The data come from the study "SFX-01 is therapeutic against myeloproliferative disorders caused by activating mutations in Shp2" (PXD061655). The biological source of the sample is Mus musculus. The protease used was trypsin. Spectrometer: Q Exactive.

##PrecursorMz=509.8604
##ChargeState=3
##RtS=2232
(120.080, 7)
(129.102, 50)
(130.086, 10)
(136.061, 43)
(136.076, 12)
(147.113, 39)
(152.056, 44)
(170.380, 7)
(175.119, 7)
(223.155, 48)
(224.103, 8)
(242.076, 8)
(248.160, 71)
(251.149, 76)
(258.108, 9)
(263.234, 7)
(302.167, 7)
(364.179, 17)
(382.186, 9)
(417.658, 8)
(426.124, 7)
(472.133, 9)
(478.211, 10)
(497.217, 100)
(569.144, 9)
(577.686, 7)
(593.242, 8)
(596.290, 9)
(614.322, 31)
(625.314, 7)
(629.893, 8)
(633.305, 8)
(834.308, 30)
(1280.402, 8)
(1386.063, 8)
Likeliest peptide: HLMDVGS[Phospho]DDDDTK (confidence 99%)
Mods: phosphorylation on S7
Elemental formula: C57H91N16O29PS
Monoisotopic mass: 1526.5596 Da
Precursor mass error: -0.2 ppm
Matched intensity: 66%
Bond coverage: 8 of 12
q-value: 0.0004
Taxon: Mus musculus
Labelled peaks:
497.22	b4
251.15	b2
248.16	y2
129.10	y1-H2O
223.16	a2
147.11	y1
834.31	y8-H3PO4
364.18	b3-H2O
130.09	y1-NH3
478.21	y4
382.19	b3
596.29	b5
1280.40	b11
593.24	y5
417.66	y8-H3PO4++